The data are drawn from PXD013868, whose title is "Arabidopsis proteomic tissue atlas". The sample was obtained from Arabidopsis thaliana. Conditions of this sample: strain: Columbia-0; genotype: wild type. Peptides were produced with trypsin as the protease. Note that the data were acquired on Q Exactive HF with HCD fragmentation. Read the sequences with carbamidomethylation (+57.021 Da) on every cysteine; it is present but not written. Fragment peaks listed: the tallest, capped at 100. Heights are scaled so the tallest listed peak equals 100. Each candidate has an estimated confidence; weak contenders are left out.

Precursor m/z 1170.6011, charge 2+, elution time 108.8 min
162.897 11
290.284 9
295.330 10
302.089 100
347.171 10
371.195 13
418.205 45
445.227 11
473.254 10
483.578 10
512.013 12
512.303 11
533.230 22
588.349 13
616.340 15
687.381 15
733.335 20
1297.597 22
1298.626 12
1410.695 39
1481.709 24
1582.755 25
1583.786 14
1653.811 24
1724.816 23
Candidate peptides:
#1 AAFGLGVAATALNSSLYTVDGGER 0.90
Formula: C102H162N28O35
Calculated mass: 2339.1757 Da
Error: +5.1 ppm
Intensity explained: 57%
Bond coverage: 10 of 23
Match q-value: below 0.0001
Measured neutral mass: 2339.188 Da
Peak annotations: 347.171 [b4], 418.205 [y4], 533.230 [y5], 588.349 [a7], 616.340 [b7], 687.381 [b8], 733.335 [y7], 1297.597 [y12], 1410.695 [y13], 1481.709 [y14], 1582.755 [y15], 1653.811 [y16], 1724.816 [y17]